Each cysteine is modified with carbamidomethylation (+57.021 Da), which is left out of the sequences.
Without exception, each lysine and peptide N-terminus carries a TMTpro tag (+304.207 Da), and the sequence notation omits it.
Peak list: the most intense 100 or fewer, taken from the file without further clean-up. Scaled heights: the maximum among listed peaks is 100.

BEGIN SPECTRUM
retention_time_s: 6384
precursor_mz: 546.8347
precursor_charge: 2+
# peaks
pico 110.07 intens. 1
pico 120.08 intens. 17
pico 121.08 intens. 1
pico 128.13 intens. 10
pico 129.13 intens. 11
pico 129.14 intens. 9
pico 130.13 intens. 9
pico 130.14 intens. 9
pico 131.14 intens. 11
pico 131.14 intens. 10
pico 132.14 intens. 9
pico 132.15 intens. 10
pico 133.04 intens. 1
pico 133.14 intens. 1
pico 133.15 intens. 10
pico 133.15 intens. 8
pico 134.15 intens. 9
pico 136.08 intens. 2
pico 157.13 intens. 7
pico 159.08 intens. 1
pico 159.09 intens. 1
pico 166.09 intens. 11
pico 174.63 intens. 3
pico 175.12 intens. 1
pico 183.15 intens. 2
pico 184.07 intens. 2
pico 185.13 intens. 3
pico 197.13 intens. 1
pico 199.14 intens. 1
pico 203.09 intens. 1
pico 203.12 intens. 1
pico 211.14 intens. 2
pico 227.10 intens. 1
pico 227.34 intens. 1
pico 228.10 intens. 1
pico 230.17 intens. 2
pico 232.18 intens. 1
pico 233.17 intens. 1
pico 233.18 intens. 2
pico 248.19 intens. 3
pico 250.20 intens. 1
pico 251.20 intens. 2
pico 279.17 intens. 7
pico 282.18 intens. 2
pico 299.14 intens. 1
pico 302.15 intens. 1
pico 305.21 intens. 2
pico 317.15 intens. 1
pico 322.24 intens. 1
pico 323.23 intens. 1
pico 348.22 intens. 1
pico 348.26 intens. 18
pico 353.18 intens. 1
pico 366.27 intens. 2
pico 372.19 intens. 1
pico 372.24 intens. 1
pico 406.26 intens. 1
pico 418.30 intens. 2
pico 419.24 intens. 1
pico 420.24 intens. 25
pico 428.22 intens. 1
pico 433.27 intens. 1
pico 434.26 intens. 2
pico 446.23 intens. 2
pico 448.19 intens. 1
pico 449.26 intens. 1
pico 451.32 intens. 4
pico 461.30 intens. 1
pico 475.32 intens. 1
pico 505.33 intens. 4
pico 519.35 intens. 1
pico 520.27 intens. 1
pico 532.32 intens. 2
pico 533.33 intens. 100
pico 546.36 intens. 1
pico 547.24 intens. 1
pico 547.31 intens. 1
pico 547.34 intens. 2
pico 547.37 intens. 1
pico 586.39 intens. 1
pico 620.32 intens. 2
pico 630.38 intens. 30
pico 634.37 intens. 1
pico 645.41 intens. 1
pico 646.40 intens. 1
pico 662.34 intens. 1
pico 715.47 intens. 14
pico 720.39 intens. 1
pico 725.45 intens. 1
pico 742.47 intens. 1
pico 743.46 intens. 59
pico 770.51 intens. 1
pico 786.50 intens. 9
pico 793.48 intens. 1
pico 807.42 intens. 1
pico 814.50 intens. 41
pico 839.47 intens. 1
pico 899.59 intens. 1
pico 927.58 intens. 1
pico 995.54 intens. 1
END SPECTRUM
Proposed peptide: DLPLALF
Estimated confidence: 0.99
Calculated mass: 1091.6551 Da
Mass error: -0.3 ppm
Share of listed intensity explained: 84%
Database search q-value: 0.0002
Precursor neutral mass: 1091.655 Da
Order not shown by the fragments: none
Ions assigned:
- 120.08: F immonium
- 121.08: F immonium iso1
- 128.13: reporter
- 129.13: reporter
- 129.14: reporter
- 130.13: reporter
- 130.14: reporter
- 131.14: reporter
- 131.14: reporter
- 132.14: reporter
- 132.15: reporter
- 133.14: reporter
- 133.15: reporter
- 133.15: reporter
- 134.15: reporter
- 157.13: internal LA-CO
- 166.09: y1
- 183.15: internal LP-CO
- 185.13: internal LA
- 211.14: internal LP
- 279.17: y2
- 282.18: internal PLA
- 305.21: intact tag
- 420.24: b1
- 505.33: a2
- 533.33: b2
- 630.38: b3
- 715.47: a4
- 725.45: b4-H2O
- 743.46: b4
- 786.50: a5
- 814.50: b5
- 899.59: a6
- 927.58: b6

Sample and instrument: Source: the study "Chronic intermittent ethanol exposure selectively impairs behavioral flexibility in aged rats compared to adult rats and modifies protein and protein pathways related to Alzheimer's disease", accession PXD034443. Sample from Rattus norvegicus. The sample: material: hippocampus; time: aged (70 weeks old at start); tmt mix: ethanol gavage and water gavage rats; fraction: 9. Digestion protease: trypsin. Note that the instrument was Q Exactive HF.